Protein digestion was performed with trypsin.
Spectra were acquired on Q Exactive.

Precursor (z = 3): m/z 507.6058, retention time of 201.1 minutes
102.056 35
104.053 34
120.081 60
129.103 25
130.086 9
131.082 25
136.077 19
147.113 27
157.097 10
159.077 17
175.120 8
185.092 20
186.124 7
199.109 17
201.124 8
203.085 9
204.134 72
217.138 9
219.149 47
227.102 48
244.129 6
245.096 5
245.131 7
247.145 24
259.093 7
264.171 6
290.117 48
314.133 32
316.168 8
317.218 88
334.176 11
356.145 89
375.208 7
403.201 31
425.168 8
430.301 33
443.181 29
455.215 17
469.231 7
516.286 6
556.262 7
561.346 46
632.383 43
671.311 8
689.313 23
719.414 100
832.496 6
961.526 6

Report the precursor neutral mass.
The neutral mass is 1519.796 Da, from (m/z − 1.00728) × 3.

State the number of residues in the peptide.
14 residues.

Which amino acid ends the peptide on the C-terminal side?
K, that is, lysine.

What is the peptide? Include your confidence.
1) VFSPEEISAMILGK | 99%

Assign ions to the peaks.
102.056 imm. E
104.053 imm. M
120.081 imm. F
129.103 y1-H2O
130.086 y1-NH3
131.082 int. SA-CO
147.113 y1
157.097 int. SP-CO
159.077 int. SA
185.092 int. SP
186.124 y2-H2O
199.109 int. PE-CO
201.124 int. IS
203.085 int. AM
204.134 y2
217.138 int. MI-CO
219.149 a2
227.102 int. PE
245.131 int. MI
247.145 b2
259.093 int. EE
290.117 int. SAM
314.133 int. SPE
316.168 b3-H2O
317.218 y3
334.176 b3
356.145 int. PEE
403.201 int. ISAM
430.301 y4
469.231 int. PEEI
556.262 int. PEEIS
561.346 y5
632.383 y6
671.311 b6-H2O
689.313 b6
719.414 y7
832.496 y8
961.526 y9

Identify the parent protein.
Luminal-binding protein 2 (SHCRBa_017_P09_R_110, A0A059PZ06, Saccharum hybrid), residues 143 to 156 (not unique: other genes encoding it, 2).

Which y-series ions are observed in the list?
y1, y2, y3, y4, y5, y6, y7, y8 and y9.

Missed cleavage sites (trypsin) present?
Zero missed sites.

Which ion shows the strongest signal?
The annotation at m/z 719.414 is y7, which stands for the last 7 residues (SAMILGK), charge 1+.